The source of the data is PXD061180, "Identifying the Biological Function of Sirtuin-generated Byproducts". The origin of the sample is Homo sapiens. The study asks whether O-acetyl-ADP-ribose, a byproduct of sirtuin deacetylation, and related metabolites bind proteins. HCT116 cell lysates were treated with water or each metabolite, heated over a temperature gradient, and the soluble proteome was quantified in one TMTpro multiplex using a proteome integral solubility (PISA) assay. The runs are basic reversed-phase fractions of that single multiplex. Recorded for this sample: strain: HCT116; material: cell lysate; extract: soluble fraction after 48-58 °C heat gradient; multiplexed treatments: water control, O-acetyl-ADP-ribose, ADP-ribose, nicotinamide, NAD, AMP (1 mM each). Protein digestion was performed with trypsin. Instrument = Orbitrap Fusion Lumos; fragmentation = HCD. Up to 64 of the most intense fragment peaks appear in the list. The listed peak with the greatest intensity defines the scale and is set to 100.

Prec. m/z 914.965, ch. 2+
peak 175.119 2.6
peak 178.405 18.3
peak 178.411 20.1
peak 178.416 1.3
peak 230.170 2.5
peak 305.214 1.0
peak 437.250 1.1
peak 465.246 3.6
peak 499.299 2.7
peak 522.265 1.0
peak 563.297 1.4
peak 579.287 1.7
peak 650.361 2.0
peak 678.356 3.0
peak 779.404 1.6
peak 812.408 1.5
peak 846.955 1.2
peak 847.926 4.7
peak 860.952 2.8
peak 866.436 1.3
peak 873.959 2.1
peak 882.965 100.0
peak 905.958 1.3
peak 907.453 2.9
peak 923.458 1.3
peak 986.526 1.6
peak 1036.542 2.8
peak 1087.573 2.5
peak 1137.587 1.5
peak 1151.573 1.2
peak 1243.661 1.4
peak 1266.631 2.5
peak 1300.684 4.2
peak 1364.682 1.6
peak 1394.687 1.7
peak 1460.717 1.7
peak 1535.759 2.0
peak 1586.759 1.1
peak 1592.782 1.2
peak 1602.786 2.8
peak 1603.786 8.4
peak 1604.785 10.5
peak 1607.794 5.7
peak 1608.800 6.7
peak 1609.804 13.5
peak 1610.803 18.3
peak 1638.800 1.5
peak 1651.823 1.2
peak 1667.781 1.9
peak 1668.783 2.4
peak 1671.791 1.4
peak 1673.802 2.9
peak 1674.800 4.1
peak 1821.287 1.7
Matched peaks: y_1 (175.119), cleaved tag (305.214), a_1 (437.250), b_1 (465.246), y_4-CH4SO (499.299), b_2 (522.265), y_4 (563.297), b_3 (579.287), a_4 (650.361), b_4 (678.356), b_5 (779.404), b_6 (866.436), parent-CH4SO²⁺ (882.965), parent-H2O²⁺ (905.958), b_7 (923.458), y_9-CH4SO (986.526), b_8 (1036.542), y_10-CH4SO (1087.573), b_9 (1137.587), y_10 (1151.573), y_12-CH4SO (1243.661), b_10 (1266.631), y_13-CH4SO (1300.684), y_13 (1364.682), b_11 (1394.687)
Best hit: (+304.21)-C(+57.02)GGVTSGLTEQLM(+15.99)R (0.90)
Formula: C68[13C]7H130N20[15N]2O26S2
Calculated monoisotopic mass: 1827.9144 Da
Explained intensity: 50%
Bonds covered: 12 of 13
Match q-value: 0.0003
Source protein: Cytotoxic granule associated RNA binding protein TIA1 (TIA1, P31483)
Protein positions: 218-231
Species: Homo sapiens
Specificity: one end was not made by the enzyme
Order not shown by the fragments: L12-M13